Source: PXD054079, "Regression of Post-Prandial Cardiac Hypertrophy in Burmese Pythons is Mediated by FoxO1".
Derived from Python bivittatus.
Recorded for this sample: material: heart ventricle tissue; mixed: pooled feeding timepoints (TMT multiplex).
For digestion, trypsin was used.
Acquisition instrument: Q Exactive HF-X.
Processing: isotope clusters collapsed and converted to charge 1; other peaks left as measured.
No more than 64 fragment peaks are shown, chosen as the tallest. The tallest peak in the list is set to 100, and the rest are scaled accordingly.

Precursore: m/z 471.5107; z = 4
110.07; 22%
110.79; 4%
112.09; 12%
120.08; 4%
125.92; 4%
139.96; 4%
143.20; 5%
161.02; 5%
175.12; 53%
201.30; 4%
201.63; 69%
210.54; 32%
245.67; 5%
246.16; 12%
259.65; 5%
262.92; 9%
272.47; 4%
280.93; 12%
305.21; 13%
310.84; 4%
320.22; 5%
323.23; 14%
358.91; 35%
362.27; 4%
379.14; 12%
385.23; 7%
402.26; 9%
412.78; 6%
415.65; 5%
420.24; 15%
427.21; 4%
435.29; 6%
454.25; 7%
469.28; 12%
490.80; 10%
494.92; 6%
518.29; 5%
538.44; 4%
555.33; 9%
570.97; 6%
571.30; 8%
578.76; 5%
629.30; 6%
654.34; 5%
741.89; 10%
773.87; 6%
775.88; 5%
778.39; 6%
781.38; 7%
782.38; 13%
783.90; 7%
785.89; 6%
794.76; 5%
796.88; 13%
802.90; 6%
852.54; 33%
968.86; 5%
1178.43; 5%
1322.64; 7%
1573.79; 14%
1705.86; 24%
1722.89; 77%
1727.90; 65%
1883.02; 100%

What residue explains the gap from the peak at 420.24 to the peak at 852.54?
The gap amounts to 432.30; the matching residue is lysine (K) with a TMTpro tag at residue mass 432.30.

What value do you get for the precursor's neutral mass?
1882.014 Da, the result of (m/z minus 1.00728) times 4.

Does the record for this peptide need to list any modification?
Yes, this peptide carries a TMTpro tag on the N-terminus and a TMTpro tag on K2.

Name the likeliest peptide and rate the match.
  [TMTpro]-DK[TMTpro]QEQEDARR [near certain]

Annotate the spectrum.
y1 +R = 175.12, y3 +AR = 402.26, y3^2+ = 201.63, b1 +[TMTpro]-D = 420.24, b2 +K[TMTpro] = 852.54, b3^2+ +Q = 490.80, b4^2+ +E = 555.33, y3-NH3 = 385.23, y5-NH3 = 629.30, p = 1883.02, R-NH3 immonium = 112.09, cleaved tag = 305.21

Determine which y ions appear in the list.
y1 and y3.